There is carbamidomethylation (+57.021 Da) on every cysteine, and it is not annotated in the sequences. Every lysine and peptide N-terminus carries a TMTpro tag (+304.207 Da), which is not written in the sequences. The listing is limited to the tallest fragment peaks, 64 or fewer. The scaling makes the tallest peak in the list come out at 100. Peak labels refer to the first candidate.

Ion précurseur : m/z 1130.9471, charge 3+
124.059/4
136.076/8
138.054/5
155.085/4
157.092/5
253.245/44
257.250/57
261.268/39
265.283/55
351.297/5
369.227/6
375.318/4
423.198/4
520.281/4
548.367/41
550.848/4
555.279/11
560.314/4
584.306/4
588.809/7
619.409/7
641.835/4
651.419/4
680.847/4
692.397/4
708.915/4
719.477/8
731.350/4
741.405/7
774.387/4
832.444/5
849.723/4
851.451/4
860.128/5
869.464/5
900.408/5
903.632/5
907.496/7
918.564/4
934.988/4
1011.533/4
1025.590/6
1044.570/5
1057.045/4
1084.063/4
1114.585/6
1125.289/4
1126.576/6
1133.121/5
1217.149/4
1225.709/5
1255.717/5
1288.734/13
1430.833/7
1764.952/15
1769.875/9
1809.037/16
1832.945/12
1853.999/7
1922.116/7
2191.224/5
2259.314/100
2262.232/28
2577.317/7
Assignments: y2 = 548.367; y3 = 619.409; y7 = 1025.590; y9 = 1225.709; y11(2+) = 692.397; b15 = 1764.952; p-NH3(3+) = 1125.289; immonium Y = 136.076
Proposed peptide: GAPVSSGLSDLFDLTSGVGTLSGSYVAPK
Chance of being right: 55%
Could also be: other (confidence 45%)

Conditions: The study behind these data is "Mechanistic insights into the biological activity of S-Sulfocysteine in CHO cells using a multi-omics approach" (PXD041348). The biological material was derived from Cricetulus griseus. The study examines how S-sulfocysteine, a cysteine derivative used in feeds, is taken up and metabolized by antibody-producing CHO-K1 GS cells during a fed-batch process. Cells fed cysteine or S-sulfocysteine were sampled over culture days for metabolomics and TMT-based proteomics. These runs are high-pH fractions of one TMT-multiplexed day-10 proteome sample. Experimental condition: run type: fraction series; strain: CHO-K1 GS; material: cells; extract: tryptic peptides, high pH reversed-phase fraction; fraction: fraction 4. Protein cleavage by trypsin. Run on timsTOF Pro.